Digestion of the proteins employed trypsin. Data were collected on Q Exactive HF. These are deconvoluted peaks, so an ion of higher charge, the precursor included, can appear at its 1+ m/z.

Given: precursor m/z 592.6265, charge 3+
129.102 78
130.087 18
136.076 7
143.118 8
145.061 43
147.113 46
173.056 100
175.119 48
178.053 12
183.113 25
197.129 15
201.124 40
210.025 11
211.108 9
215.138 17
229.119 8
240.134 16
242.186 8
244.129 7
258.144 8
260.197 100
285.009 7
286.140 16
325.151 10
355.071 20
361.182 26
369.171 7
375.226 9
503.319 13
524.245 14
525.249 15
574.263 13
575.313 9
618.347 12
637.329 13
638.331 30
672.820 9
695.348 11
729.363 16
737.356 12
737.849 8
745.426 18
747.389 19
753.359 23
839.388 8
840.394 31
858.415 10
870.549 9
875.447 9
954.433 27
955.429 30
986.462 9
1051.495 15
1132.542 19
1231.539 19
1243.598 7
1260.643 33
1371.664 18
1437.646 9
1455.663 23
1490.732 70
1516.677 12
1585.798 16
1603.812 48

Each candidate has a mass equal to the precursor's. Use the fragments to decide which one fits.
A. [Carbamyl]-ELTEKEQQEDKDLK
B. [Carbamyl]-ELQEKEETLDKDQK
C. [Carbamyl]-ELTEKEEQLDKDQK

[Carbamyl]-ELTEKEQQEDKDLK, choice A. b and y ions that find a matching peak: 15 for A, 5 for B and 8 for C.

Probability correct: 0.90
Matched peaks:
- y1-H2O, 129.102
- y1-NH3, 130.087
- a1, 145.061
- y1, 147.113
- b1, 173.056
- internal LT-H2O, 197.129
- internal DL-CO, 201.124
- internal LT, 215.138
- internal DL, 229.119
- y2-H2O, 242.186
- internal DK, 244.129
- a2, 258.144
- y2, 260.197
- b2, 286.140
- y3, 375.226
- y4, 503.319
- y5, 618.347
- y11++, 695.348
- y12-NH3++, 737.356
- y6, 747.389
- y7-NH3, 858.415
- y7, 875.447
- y9, 1132.542
- y10, 1260.643
- y11-H2O, 1371.664
- y12, 1490.732
- b12, 1516.677
- y13-H2O, 1585.798
- y13, 1603.812